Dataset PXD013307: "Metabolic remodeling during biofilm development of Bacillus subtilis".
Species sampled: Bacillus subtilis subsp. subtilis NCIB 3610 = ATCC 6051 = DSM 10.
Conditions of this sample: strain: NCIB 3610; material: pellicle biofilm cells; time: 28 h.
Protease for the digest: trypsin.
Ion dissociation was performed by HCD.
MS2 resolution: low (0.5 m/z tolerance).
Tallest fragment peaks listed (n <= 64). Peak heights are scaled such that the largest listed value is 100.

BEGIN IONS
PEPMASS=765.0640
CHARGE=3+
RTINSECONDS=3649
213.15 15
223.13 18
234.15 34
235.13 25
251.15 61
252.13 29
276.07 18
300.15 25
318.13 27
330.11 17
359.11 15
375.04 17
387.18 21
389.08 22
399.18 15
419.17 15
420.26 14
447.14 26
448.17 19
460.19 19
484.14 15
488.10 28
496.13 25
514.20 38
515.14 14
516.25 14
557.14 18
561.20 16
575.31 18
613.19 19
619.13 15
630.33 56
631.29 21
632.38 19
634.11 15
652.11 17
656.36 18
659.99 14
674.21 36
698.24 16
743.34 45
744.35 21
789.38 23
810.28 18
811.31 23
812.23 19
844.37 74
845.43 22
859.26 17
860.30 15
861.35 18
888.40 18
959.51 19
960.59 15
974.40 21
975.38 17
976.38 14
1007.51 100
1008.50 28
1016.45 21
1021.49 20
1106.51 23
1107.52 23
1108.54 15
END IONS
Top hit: SVIC[Carbamidomethyl]DVPTLSDVYTINEVLR (99%)
Share of listed intensity explained: 37%; Precursor neutral mass: 2292.170 Da; Residues the ladder does not order: S1-I3, P7-D11, V18-R20
Annotation:
ion	m/z
b3	300.15
y3	387.18
b4	460.19
y4	516.25
b5-H2O	557.14
b5	575.31
y5	630.33
y5+i	631.29
b6	674.21
y6	743.34
y6+i	744.35
y14²⁺	810.28
y7	844.37
y7+i	845.43
y8	1007.51
y8+i	1008.50
y9	1106.51